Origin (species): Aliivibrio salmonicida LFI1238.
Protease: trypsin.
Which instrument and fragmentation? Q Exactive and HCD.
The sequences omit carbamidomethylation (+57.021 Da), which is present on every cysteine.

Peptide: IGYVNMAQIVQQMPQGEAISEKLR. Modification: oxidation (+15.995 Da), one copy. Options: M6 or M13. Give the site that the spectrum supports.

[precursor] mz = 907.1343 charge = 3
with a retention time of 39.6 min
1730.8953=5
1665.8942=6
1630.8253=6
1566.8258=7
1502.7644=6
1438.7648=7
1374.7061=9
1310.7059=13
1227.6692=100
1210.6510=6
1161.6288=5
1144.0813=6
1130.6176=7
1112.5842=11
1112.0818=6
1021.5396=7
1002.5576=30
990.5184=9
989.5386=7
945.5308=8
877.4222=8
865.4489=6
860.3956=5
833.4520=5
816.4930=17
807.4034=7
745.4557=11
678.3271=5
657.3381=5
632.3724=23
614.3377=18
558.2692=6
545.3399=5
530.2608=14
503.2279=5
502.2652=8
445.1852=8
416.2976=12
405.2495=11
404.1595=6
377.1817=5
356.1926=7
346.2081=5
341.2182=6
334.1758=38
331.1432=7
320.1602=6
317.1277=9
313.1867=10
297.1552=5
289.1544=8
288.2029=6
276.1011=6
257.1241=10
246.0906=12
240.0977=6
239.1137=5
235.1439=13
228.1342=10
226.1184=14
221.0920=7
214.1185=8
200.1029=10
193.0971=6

b(8) at 877.4222, y(18)++ at 1021.5396 and y(12) at 1374.7061 can be explained by M13 but not by M6. With the modification at M13, the peptide reads IGYVNMAQIVQQM(ox)PQGEAISEKLR.

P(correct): 0.99
Peaks accounted for: internal GY-CO = 193.0971 | internal AQ = 200.1029 | internal VN = 214.1185 | internal GY = 221.0920 | internal PQ = 226.1184 | internal VQ = 228.1342 | internal NM = 246.0906 | internal QQ = 257.1241 | internal QM(ox) = 276.1011 | y(2) = 288.2029 | internal AQI = 313.1867 | internal NMA = 317.1277 | internal GYV = 320.1602 | internal MAQ = 331.1432 | b(3) = 334.1758 | internal QIV = 341.2182 | internal VQQ = 356.1926 | internal YVN = 377.1817 | internal QQM(ox) = 404.1595 | y(3) = 416.2976 | internal NMAQ = 445.1852 | internal VQQM(ox) = 503.2279 | b(5)-NH3 = 530.2608 | y(4) = 545.3399 | y(11)++ = 614.3377 | y(5) = 632.3724 | b(6) = 678.3271 | y(6) = 745.4557 | y(14)-NH3++ = 807.4034 | y(7) = 816.4930 | y(15)-CH4SO++ = 833.4520 | b(8)-NH3 = 860.3956 | y(15)++ = 865.4489 | b(8) = 877.4222 | y(8) = 945.5308 | y(18)-CH4SO++ = 989.5386 | y(9) = 1002.5576 | y(18)++ = 1021.5396 | y(20)-CH4SO++ = 1112.0818 | y(20)-CH4SO++ 13C = 1112.5842 | y(10) = 1130.6176 | y(20)++ = 1144.0813 | y(11)-NH3 = 1210.6510 | y(11) = 1227.6692 | y(12)-CH4SO = 1310.7059 | y(12) = 1374.7061 | y(13)-CH4SO = 1438.7648 | y(13) = 1502.7644 | y(14)-CH4SO = 1566.8258 | y(14) = 1630.8253 | y(15)-CH4SO = 1665.8942